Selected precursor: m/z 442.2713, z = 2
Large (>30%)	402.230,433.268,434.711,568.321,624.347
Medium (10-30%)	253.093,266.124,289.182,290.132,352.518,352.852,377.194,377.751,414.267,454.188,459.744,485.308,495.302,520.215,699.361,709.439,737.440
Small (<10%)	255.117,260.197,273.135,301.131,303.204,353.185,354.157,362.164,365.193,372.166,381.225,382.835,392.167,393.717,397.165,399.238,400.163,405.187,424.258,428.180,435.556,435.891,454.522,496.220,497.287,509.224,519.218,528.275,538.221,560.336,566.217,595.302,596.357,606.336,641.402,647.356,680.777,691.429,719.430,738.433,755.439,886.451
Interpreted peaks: 260.197 y2 +LK | 485.308 y4 +PQ | 641.402 y5 +R | 377.751 y6^2 +L | 399.238 b3 +ELR | 624.347 b5 +PQ | 737.440 b6 +L | 381.225 b3-H2O | 606.336 b5-H2O | 719.430 b6-H2O | 709.439 a6 | 433.268 p-H2O^2
Proposed peptide: ELRPQLK
Reliability: probable
Other contenders: none
Mods: none
Monoisotopic mass: 882.5287 Da
Bond coverage: 5 of 6
Measured neutral mass: 882.528 Da
Residues whose order the peaks leave open: P4-Q5

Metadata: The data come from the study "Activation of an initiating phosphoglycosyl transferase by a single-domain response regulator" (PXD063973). The biological source of the sample is Myxococcus xanthus DK 1622. The digestion used trypsin. The instrument was Orbitrap Exploris 480, and the fragmentation method was HCD.